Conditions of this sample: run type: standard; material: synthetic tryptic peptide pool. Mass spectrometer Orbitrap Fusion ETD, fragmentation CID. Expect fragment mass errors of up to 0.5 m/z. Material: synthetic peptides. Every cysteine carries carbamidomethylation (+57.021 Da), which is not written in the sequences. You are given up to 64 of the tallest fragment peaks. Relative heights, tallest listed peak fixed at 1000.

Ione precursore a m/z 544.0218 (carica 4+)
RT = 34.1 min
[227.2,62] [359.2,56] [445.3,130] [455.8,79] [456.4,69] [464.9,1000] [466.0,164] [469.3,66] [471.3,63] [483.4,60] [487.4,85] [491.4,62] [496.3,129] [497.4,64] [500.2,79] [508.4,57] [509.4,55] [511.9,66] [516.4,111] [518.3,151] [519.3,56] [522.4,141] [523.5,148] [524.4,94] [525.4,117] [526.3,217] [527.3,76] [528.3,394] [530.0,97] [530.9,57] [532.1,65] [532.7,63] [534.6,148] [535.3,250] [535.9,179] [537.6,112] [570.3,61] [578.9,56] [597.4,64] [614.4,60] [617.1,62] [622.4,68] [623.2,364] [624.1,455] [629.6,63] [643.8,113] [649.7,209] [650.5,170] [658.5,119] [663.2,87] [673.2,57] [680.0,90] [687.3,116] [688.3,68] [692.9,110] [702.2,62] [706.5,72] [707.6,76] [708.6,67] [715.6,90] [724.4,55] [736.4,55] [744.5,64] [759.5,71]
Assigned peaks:
mz,ion
464.9,y8++
623.2,b11++
522.4,y9++
496.3,y4+
687.3,b6+
692.9,y18+++
715.6,b13++
680.0,y12++
487.4,b4+
688.3,b6+ M+1
622.4,y11++
597.4,y5+
744.5,y6+
227.2,b2+
578.9,y10++
359.2,y3+
Peptide call: PELM[Oxidation]AEKDSLDPSFTHALR, 0.99
Modifications: oxidation on M4
Molecular formula: C94H149N25O32S
Calculated monoisotopic mass: 2172.0521 Da
Share of listed intensity explained: 33%
Bonds covered: 13 of 18
Measured neutral mass: 2172.058 Da
Order taken from the database: L3-M4, A5-E6, P12-S13, A17-R19